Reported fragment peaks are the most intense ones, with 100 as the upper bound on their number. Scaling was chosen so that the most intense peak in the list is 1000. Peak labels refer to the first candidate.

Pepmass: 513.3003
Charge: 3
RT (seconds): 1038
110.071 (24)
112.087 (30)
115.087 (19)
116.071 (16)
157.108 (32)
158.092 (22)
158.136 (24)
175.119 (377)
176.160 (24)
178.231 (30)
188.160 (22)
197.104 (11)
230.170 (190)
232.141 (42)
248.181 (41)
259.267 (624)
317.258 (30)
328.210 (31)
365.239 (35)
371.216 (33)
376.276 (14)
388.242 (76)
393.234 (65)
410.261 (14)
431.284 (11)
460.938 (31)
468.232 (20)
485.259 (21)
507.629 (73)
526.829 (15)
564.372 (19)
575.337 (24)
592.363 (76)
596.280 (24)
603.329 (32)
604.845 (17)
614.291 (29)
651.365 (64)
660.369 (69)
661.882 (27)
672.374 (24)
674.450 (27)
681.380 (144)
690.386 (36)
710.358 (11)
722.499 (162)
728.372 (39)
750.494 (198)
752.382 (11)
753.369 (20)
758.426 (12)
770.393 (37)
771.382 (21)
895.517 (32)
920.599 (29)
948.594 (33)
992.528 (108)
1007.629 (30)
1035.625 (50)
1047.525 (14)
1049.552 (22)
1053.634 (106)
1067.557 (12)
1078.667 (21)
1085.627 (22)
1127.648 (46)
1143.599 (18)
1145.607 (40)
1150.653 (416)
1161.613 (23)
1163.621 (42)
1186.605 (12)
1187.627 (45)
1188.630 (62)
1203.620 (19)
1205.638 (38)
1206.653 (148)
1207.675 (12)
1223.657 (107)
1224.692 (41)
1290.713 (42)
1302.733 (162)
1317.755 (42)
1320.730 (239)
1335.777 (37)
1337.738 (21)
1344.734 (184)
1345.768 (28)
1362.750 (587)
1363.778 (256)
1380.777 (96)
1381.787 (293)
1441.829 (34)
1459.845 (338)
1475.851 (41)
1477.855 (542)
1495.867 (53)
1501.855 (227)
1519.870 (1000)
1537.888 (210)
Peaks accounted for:
y1 +R 175.12
y3 +GR 388.24
b1 +[TMT6plex]-Y 393.23
b2 +K[TMT6plex] 750.49
b4 +PT 948.59
b5 +S 1035.63
b6 +N[Deamidated] 1150.65
b7 +G 1207.68
b8 +R 1363.78
y1-18 157.11
y1-17 158.09
y3-17 371.22
y4-18 485.26
y7-18 770.39
y7-17 771.38
y8-18 1127.65
b8-18 1345.77
a1 365.24
a2 722.50
a4 920.60
a5 1007.63
a8 1335.78
p-17(3+) 507.63
p 1537.89
int. PTSN[Deamidated]GR 614.29
immonium R-17 112.09
tag ion 230.17
Proposed sequence: [TMT6plex]-YK[TMT6plex]PTSN[Deamidated]GRR, strong, 90%; or [TMT6plex]-YK[TMT6plex]PTSNGRR as its M+1 isotope, very weak, 5%
Deamidation and a 13C precursor both add about 1 Da.
Modified residues: a TMT 6/10/11-plex tag on the N-terminus, a TMT 6/10/11-plex tag on K2 and deamidation on N6
Molecular formula: C61[13C]8H114N18[15N]2O19
Theoretical neutral mass: 1536.8778 Da
Precursor error: +0.8 ppm
Explained intensity: 28%
Protein match: Large ribosomal subunit protein uL2 (rplB, P42919)
Position in protein: 6-14
Organism: Bacillus subtilis
Observed mass: 1536.879 Da
Stretches of unproven order: P3-T4

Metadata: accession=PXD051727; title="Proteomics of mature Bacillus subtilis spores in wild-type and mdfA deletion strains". The sample derives from Bacillus subtilis PY79. Sample details: strain: PY79; material: mature spores; extract: high pH reversed-phase peptide fraction; fraction: 5. Digestion was done with trypsin. Analysis was carried out on Orbitrap Fusion.